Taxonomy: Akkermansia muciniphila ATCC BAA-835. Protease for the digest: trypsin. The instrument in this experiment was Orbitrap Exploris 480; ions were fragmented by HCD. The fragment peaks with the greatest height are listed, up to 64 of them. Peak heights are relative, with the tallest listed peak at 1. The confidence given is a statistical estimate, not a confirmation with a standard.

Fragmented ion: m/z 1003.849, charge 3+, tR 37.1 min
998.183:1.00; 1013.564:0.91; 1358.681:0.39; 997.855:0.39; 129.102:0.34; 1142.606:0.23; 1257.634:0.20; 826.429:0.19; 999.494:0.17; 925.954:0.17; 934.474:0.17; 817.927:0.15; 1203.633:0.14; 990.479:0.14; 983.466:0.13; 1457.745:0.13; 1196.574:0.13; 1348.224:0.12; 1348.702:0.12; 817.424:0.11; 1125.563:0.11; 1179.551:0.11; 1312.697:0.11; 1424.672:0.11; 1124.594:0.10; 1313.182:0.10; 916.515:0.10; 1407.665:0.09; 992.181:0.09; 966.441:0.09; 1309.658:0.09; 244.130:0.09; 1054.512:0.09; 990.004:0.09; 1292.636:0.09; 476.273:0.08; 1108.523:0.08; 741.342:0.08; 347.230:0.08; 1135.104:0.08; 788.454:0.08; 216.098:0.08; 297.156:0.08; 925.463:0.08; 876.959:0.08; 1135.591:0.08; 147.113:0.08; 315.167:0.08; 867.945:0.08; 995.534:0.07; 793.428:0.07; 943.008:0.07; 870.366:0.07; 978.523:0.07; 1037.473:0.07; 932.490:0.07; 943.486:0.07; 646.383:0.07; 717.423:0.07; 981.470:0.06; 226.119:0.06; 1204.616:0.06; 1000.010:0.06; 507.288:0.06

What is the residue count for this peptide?
Peptide length = 30 residues.

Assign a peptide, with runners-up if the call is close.
QSVASMHEIAAALDKVTDEPGAAAAVETVK
Assignment confidence: near certain

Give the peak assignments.
y1-H2O = 129.102, y1 = 147.113, b2 = 216.098, internal-PGA = 226.119, internal-DK = 244.130, b3-H2O = 297.156, b3 = 315.167, y3 = 347.230, y4 = 476.273, y11²⁺ = 507.288, y6 = 646.383, y7 = 717.423, b7 = 741.342, y8 = 788.454, y16²⁺ = 793.428, b16-H2O²⁺ = 817.424, b16-NH3²⁺ = 817.927, b16²⁺ = 826.429, b17-H2O²⁺ = 867.945, b8 = 870.366, b17²⁺ = 876.959, y10 = 916.515, b18-H2O²⁺ = 925.463, b18-NH3²⁺ = 925.954, b18²⁺ = 934.474, y19²⁺ = 943.008, b9-NH3 = 966.441, y20²⁺ = 978.523, b9 = 983.466, b19-NH3²⁺ = 990.479, precursor-H2O³⁺ = 997.855, precursor-NH3³⁺ = 998.183, y11 = 1013.564, b10-NH3 = 1037.473, b10 = 1054.512, b11-NH3 = 1108.523, y12-H2O = 1124.594, y23²⁺ = 1135.104, y12 = 1142.606, b12-NH3 = 1179.551, b12 = 1196.574, y24²⁺ = 1203.633, y13 = 1257.634, b13-NH3 = 1292.636, b13 = 1309.658, y14 = 1358.681, b14-NH3 = 1407.665, b14 = 1424.672, y15 = 1457.745

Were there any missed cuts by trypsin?
1, located after K15.